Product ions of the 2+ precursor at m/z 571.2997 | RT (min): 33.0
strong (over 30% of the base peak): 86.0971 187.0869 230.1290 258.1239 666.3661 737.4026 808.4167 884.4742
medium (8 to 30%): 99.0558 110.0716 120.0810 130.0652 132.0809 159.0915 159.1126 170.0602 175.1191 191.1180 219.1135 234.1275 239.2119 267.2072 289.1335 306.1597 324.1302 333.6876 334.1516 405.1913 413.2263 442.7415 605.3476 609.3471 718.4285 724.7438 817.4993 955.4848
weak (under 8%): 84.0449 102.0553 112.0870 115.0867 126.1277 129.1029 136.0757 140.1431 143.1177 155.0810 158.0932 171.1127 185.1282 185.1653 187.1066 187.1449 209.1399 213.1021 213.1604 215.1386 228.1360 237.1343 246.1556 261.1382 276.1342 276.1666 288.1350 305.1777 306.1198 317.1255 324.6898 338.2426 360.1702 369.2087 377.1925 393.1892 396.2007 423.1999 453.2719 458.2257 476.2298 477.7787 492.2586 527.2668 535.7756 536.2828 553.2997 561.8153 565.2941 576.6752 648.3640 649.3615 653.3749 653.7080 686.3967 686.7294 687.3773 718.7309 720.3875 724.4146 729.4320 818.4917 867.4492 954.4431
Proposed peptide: AWFAGPVHTR
Conf.: confident, 99%
Monoisotopic mass: 1140.5829 Da
Error: +1.7 ppm
Share of listed intensity explained: 52%
Bonds covered: 8 of 9
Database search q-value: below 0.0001
Species: Frankia alni
Measured neutral mass: 1140.585 Da
Order taken from the database: P6-V7
Identified fragments: 110.0716 [imm. H] | 112.0870 [imm. R-NH3] | 120.0810 [imm. F] | 155.0810 [int GP] | 158.0932 [y1-NH3] | 159.0915 [imm. W] | 175.1191 [y1] | 191.1180 [int FA-CO] | 209.1399 [int VH-CO] | 219.1135 [int FA] | 230.1290 [a2] | 237.1343 [int VH] | 258.1239 [b2] | 276.1342 [int FAG] | 276.1666 [y2] | 305.1777 [y5++] | 333.6876 [y6++] | 369.2087 [y7++] | 396.2007 [y3-NH3] | 405.1913 [b3] | 413.2263 [y3] | 442.7415 [y8++] | 476.2298 [b4] | 527.2668 [y9-NH3++] | 535.7756 [y9++] | 609.3471 [y5] | 648.3640 [y6-H2O] | 666.3661 [y6] | 737.4026 [y7] | 867.4492 [y8-NH3] | 884.4742 [y8]

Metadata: The sample under study is from Frankia alni ACN14a. Sample conditions: strain: ACN14a. Enzymatic digestion was performed using trypsin. The mass spectrometer was Q Exactive.